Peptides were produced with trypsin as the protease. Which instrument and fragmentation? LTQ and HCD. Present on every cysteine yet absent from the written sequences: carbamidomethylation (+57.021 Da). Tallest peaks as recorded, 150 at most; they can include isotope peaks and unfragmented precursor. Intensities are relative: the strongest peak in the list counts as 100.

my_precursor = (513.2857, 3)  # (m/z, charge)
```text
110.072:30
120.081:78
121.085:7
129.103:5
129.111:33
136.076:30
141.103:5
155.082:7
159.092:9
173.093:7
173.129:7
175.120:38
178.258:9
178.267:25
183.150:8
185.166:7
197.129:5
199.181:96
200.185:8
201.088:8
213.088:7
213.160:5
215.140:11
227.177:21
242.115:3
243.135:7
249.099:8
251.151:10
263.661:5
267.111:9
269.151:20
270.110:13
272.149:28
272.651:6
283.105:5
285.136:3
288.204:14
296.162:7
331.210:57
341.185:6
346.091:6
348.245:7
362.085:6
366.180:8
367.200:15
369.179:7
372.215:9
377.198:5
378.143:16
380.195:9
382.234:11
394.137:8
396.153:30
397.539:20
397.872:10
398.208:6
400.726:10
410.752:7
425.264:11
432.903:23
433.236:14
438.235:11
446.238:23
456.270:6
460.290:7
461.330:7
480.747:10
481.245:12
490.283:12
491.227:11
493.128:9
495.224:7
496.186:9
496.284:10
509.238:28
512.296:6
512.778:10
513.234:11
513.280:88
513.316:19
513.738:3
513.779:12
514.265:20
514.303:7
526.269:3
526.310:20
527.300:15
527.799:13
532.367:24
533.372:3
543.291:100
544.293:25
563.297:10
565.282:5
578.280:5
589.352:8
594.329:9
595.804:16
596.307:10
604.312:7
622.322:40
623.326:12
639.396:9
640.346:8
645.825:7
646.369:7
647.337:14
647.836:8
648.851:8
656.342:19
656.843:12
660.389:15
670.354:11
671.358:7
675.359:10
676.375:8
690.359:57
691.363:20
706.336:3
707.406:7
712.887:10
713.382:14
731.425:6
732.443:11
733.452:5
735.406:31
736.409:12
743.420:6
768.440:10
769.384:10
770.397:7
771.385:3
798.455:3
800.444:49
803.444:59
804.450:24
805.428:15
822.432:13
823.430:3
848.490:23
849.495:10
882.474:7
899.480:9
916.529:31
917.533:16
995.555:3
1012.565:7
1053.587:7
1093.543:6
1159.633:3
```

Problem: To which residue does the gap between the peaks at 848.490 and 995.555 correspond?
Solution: The gap equals 147.065 and corresponds to phenylalanine (F), which has a residue mass of 147.068.

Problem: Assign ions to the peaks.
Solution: 543.291 is y5, 199.181 is a2, 120.081 is Imm-F, 803.444 is y7, 331.210 is y3, 690.359 is y6, 622.322 is b5, 175.120 is y1, 916.529 is y8, 735.406 is b6, 396.153 is internal EEH, 110.072 is Imm-H, 509.238 is internal IEEH, 272.149 is y5(2+), 544.293 is y5 M+1, 804.450 is y7 M+1, 848.490 is b7, 446.238 is y4, 227.177 is b2, 691.363 is y6 M+1, 656.342 is y11(2+), 378.143 is internal EEH-18, 917.533 is y8 M+1, 527.300 is y9(2+), 713.382 is y12(2+) M+1, 647.337 is y11-18(2+), 270.110 is internal PDG, 527.799 is y9(2+) M+1, 623.326 is b5 M+1, 736.409 is b6 M+1, 656.843 is y11(2+) M+1, 251.151 is internal HL, 849.495 is b7 M+1, 712.887 is y12(2+), 594.329 is a5, 267.111 is internal EH, 200.185 is a2 M+1, 647.836 is y11-18(2+) M+1, 249.099 is internal EH-18, 213.088 is internal PD, 121.085 is Imm-F M+1, 1053.587 is y9, 369.179 is internal PDGV, 272.651 is y5(2+) M+1, 995.555 is b8, 526.269 is y5-17

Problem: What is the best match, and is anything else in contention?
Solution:
1. LIEEHLLFPDGVR | 99%
Apparently also in the isolation window: LEHFIMELTHLR (3+, m/z 513.61): 243.135 is b2, 288.204 is y2, 380.195 is b3, 425.264 is y3, 526.310 is y4, 639.396 is y5, 640.346 is b5, 768.440 is y6, 771.385 is b6, 899.480 is y7, 1012.565 is y8, 1159.633 is y9